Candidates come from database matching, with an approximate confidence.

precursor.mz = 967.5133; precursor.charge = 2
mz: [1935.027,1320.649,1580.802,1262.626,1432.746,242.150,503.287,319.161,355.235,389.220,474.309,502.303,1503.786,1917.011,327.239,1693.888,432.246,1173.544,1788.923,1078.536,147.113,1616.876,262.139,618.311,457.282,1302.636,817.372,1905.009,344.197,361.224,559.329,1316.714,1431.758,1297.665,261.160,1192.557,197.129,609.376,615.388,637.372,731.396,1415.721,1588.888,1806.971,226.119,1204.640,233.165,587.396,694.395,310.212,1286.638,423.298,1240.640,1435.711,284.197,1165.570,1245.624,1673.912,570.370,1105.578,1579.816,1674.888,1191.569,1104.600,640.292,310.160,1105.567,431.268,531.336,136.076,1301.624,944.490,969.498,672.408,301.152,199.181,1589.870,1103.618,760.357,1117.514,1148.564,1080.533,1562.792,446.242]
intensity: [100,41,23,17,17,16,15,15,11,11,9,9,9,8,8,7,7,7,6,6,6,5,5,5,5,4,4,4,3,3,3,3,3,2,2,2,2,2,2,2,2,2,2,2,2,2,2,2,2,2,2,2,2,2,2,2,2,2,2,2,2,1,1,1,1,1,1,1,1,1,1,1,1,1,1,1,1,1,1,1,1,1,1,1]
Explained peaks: y1 147.113; y2 262.139; y3 319.161; y4 432.246; y5 503.287; y6 618.311; y7 731.396; y10 1078.536; y11 1165.570; y12 1262.626; b3 242.150; b4 355.235; b5 502.303; b6 615.388; b7 672.408; b13 1316.714; b14 1431.758; y3-H2O 301.152; y16-H2O 1674.888; a4 327.239; a5 474.309; a6 587.396; internal GLI 284.197; internal GLIF 431.268
Candidate: AGLIFIGPSPEVIDALGDK and a sodium ion in place of a proton (+21.982 Da), position not fixed by the fragments, probability 0.90
From protein: Pyruvate carboxylase (SMACR_05967, A0A8S8ZUM7); Position in protein: 121-139; Observed mass: 1933.012 Da

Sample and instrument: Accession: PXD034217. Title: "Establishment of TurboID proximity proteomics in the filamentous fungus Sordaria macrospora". This one is from Sordaria macrospora. The sample: material: mycelium; medium: Sordaria Westergaard's medium with 50 nM biotin and 40 mg/L arginine; time: 4 days growth; treatment: biotin boost 10 µM, 30 min; extract: biotin affinity purification (Strep-Tactin). The proteins had been digested by trypsin. Which instrument? Q Exactive HF. Fragments with a clear isotope pattern were recalculated as singly charged ions.